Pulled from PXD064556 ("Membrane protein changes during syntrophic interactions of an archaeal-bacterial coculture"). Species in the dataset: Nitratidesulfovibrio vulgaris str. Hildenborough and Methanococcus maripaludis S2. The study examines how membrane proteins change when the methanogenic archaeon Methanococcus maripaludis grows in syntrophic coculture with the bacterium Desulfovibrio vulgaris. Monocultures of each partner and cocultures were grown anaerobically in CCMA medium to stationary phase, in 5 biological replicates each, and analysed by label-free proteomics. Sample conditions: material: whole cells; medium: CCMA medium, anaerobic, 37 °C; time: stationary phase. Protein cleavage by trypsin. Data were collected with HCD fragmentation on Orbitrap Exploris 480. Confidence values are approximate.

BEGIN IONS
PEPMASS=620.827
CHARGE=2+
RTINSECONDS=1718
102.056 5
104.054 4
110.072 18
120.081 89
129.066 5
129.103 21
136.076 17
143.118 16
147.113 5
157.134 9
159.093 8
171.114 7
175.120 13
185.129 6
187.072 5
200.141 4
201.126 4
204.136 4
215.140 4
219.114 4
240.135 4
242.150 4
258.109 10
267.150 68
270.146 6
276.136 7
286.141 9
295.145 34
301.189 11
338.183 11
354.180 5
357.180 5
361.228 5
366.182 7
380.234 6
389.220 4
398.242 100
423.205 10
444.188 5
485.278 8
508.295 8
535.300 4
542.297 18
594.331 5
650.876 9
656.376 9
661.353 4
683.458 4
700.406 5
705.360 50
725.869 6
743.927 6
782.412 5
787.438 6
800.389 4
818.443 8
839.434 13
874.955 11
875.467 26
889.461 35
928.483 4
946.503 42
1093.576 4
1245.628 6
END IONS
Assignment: FFAGIYGSPPGK
Estimated confidence: 0.99
Modifications: none | Chemical formula: C61H85N13O15 | Calculated mass: 1239.6288 Da | Explained intensity: 67% | Backbone bonds with an ion: 11 of 11 | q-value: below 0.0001 | Protein: phosphoglycolate phosphatase (DVU_0338, Q72F76) | Residues: 133-144 | Neutral mass: 1239.639 Da | Order not shown by the fragments: none
Peak labels: 147.11 -> y1, 204.14 -> y2, 301.19 -> y3, 398.24 -> y4, 485.28 -> y5, 542.30 -> y6, 705.36 -> y7, 818.44 -> y8, 875.47 -> y9, 946.50 -> y10, 1093.58 -> y11, 295.15 -> b2, 366.18 -> b3, 423.21 -> b4, 129.10 -> y1-H2O, 380.23 -> y4-H2O, 267.15 -> a2, 129.07 -> int AG, 143.12 -> int GI-CO, 171.11 -> int GI, 219.11 -> int FA, 242.15 -> int AGI, 276.14 -> int FAG, 389.22 -> int FAGI, 120.08 -> Imm-F, 136.08 -> Imm-Y